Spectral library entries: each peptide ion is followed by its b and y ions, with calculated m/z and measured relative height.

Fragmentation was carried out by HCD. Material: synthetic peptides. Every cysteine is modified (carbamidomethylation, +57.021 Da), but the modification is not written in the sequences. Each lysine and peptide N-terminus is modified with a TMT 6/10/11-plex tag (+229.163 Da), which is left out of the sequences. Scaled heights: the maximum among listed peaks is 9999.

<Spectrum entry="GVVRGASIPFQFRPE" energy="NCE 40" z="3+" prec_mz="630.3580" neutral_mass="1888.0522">
<mz>148.06 245.11 287.19 321.22 338.67 349.73 385.25 386.26 401.21 428.76 460.73 485.31 533.83 548.28 607.37 641.43 671.40 676.34 744.93 769.49 801.94 823.41 856.52 920.46 969.60 1033.55 1120.58 1191.62 1213.73 1248.64</mz>
<intensity>300 9999 1000 2900 100 500 700 3899 1100 5297 1000 9599 3300 1899 4499 200 4899 3899 1300 200 900 3000 900 8700 1000 600 700 400 400 1200</intensity>
<annotation>"y1" "y2" "b1" "b4²⁺" "y5²⁺" "b5²⁺" "b6²⁺" "b2" "y3" "b7²⁺" "y7²⁺" "b8²⁺" "b9²⁺" "y4" "b10²⁺" "b4" "b11²⁺" "y5" "b12²⁺" "b6" "y14²⁺" "y6" "b7" "y7" "b8" "y8" "y9" "y10" "b10" "y11"</annotation>
</Spectrum>

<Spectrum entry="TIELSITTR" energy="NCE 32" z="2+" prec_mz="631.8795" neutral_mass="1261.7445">
<mz>175.12 331.22 444.30 573.34 577.33 686.43 690.41 773.46 819.46 886.54 932.54 987.59</mz>
<intensity>9999 3501 1800 5400 1100 4399 5097 8500 3999 4399 7201 3798</intensity>
<annotation>"y1" "b1" "b2" "b3" "y5" "b4" "y6" "b5" "y7" "b6" "y8" "b7"</annotation>
</Spectrum>

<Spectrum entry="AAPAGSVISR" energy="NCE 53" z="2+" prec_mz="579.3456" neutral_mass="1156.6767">
<mz>175.12 262.15 301.21 372.24 375.24 469.30 474.30 540.33 561.34 597.36 618.36 684.39 689.39 783.46 786.45 857.48</mz>
<intensity>6401 1400 9999 9101 700 300 200 1200 100 2500 300 1899 400 100 400 200</intensity>
<annotation>"y1" "y2" "b1" "b2" "y3" "b3" "y4" "b4" "y5" "b5" "y6" "b6" "y7" "b7" "y8" "y9"</annotation>
</Spectrum>

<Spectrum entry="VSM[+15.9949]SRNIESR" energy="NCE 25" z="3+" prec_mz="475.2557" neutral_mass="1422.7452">
<mz>175.12 262.15 329.24 387.71 391.19 403.72 416.27 431.23 460.74 504.28 517.29 548.26 563.31 581.81 618.32 625.32 650.34</mz>
<intensity>900 7797 300 200 600 400 200 200 400 500 400 300 200 9999 800 900 100</intensity>
<annotation>"y1" "y2" "b1" "y6²⁺" "y3" "b5²⁺" "b2" "y7²⁺" "b6²⁺" "y4" "b7²⁺" "y9²⁺" "b3" "b8²⁺" "y5" "b9²⁺" "b4"</annotation>
</Spectrum>

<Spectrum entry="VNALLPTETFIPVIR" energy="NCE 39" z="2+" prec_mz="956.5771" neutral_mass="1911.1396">
<mz>175.12 288.20 329.24 443.28 484.32 514.32 597.41 627.40 740.49 744.48 845.52 938.59 974.57 1067.63 1075.61 1168.68 1172.67 1285.75 1315.75 1398.84 1428.83 1469.87 1583.92 1738.04</mz>
<intensity>3100 500 4099 4399 3000 7499 600 9999 7499 500 1600 200 300 400 300 400 6699 1800 300 900 300 500 1200 100</intensity>
<annotation>"y1" "y2" "b1" "b2" "y4" "b3" "y5" "b4" "b5" "y6" "y7" "b7" "y8" "b8" "y9" "b9" "y10" "y11" "b10" "y12" "b11" "y13" "y14" "b14"</annotation>
</Spectrum>

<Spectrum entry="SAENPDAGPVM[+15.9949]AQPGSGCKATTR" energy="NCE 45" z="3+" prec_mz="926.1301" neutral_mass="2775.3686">
<mz>175.12 276.17 317.20 388.24 448.25 511.78 517.28 631.32 632.34 728.38 805.51 843.40 914.44 971.46 1022.56 1166.61 1167.58 1263.67 1391.73 1462.76</mz>
<intensity>1700 600 2900 2700 600 300 5497 9999 4199 700 400 6000 2500 5400 500 700 800 4099 500 500</intensity>
<annotation>"y1" "y2" "b1" "b2" "y4" "y7²⁺" "b3" "b4" "y10²⁺" "b5" "y5" "b6" "b7" "b8" "y7" "y9" "b10" "y10" "y11" "y12"</annotation>
</Spectrum>

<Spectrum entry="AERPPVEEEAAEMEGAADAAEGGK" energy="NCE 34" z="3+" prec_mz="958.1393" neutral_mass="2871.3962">
<mz>301.21 376.28 430.25 433.30 490.32 504.79 569.31 586.35 619.36 633.83 669.35 690.40 704.87 761.44 769.39 834.91 876.46 899.43 927.94 947.50 963.46 998.98 1018.54 1056.49 1075.56 1092.01 1204.60 1266.65 1335.64 1337.69 1408.73 1537.77</mz>
<intensity>600 2099 600 2199 8900 1300 1600 1500 6801 3100 3100 5497 4199 6000 9999 4099 5898 4799 3899 4499 2600 1200 1400 3401 3899 800 1100 500 900 1000 600 1300</intensity>
<annotation>"b1" "y1" "b2" "y2" "y3" "b7²⁺" "b8²⁺" "b3" "y4" "b9²⁺" "b10²⁺" "y5" "b11²⁺" "y6" "b12²⁺" "b13²⁺" "y7" "b14²⁺" "b15²⁺" "y8" "b16²⁺" "b17²⁺" "y9" "b18²⁺" "y10" "b19²⁺" "y11" "b9" "y12" "b10" "b11" "b12"</annotation>
</Spectrum>

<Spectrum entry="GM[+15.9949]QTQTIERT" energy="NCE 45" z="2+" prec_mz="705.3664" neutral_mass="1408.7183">
<mz>120.07 276.17 287.19 405.21 434.23 518.29 562.29 619.34 663.33 747.40 791.39 848.45 892.44 976.51 1005.52</mz>
<intensity>900 9999 7201 1700 1200 3300 1200 1600 1100 6098 700 1999 500 2199 200</intensity>
<annotation>"y1" "y2" "b1" "y3" "b2" "y4" "b3" "y5" "b4" "y6" "b5" "y7" "b6" "y8" "b7"</annotation>
</Spectrum>

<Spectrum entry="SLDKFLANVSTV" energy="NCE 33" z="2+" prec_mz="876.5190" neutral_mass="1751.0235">
<mz>306.17 317.20 430.29 545.31 581.87 617.38 674.41 723.94 767.46 817.98 902.57 1049.64 1162.72 1207.72 1233.76 1322.75 1347.80 1446.87</mz>
<intensity>200 400 300 2199 2199 2800 9999 7499 4799 1600 300 300 400 500 300 100 300 100</intensity>
<annotation>"y3" "b1" "b2" "b3" "b6²⁺" "b7²⁺" "b8²⁺" "b9²⁺" "b10²⁺" "b11²⁺" "b4" "b5" "b6" "y9" "b7" "y10" "b8" "b9"</annotation>
</Spectrum>